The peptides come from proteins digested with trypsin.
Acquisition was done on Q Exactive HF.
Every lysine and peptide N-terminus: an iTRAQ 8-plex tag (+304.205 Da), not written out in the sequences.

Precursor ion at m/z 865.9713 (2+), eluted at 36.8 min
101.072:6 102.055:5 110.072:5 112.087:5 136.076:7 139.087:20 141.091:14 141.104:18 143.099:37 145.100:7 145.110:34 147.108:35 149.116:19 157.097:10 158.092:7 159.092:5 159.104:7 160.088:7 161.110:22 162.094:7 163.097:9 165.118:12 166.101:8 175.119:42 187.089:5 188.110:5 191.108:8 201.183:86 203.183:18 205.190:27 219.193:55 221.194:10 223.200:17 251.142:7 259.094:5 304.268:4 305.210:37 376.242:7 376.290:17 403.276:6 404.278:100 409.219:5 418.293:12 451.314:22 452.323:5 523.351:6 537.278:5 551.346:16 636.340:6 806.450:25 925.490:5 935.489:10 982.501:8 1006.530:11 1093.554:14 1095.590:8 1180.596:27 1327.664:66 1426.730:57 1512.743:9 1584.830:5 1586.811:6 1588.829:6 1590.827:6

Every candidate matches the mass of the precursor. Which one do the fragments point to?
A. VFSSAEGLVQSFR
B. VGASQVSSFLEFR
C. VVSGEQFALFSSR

A fits best. Matched b and y ions by option: 15 for A, 3 for B and 3 for C.

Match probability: 99%
Labelled peaks:
404.278 b(1)
1327.664 y(12)
175.119 y(1)
305.210 whole tag
1180.596 y(11)
806.450 y(7)
376.290 a(1)
551.346 b(2)
1093.554 y(10)
1006.530 y(9)
935.489 y(8)
982.501 b(7)
1095.590 b(8)
158.092 y(1)-NH3
636.340 y(5)
523.351 a(2)
101.072 immonium Q
925.490 b(6)
537.278 y(4)
112.087 immonium R-NH3
409.219 y(3)
102.055 immonium E